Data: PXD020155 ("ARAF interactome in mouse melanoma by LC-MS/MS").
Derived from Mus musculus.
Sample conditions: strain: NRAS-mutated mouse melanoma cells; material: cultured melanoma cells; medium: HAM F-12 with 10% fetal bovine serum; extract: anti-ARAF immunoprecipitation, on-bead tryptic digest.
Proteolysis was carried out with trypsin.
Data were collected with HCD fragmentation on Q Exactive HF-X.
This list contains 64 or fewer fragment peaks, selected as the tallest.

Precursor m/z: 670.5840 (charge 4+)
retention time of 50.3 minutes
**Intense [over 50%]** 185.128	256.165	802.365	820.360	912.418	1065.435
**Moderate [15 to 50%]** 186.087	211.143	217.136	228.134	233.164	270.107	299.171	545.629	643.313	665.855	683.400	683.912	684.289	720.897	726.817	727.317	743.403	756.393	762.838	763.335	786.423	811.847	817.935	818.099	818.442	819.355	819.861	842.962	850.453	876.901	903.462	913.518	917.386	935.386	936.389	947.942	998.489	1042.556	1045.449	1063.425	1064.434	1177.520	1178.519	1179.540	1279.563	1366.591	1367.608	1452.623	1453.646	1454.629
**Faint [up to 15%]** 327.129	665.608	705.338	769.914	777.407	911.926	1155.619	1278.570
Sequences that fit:
1. SGEAKEGEEAGPGDPLLEAVPKAGNEK (0.90)
Elemental formula: C113H183N31O44; Calculated monoisotopic mass: 2678.3035 Da; Precursor mass error: +1.3 ppm; Share of listed intensity explained: 18%; Cleavages seen: 7 of 26; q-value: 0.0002; Source protein: Hsp90 co-chaperone Cdc37 (Cdc37, Q61081); Residues: 349-375; Taxon: Mus musculus; Measured neutral mass: 2678.307 Da
Labelled peaks:
mz,ion
743.403,y7
763.335,b16²⁺ 13C
683.400,y13²⁺
762.838,b16²⁺
818.442,y16²⁺ 13C
545.629,y16³⁺
917.386,b9
1042.556,y10
817.935,y16²⁺
913.518,y9
1045.449,b11
327.129,b4-H2O
1155.619,y11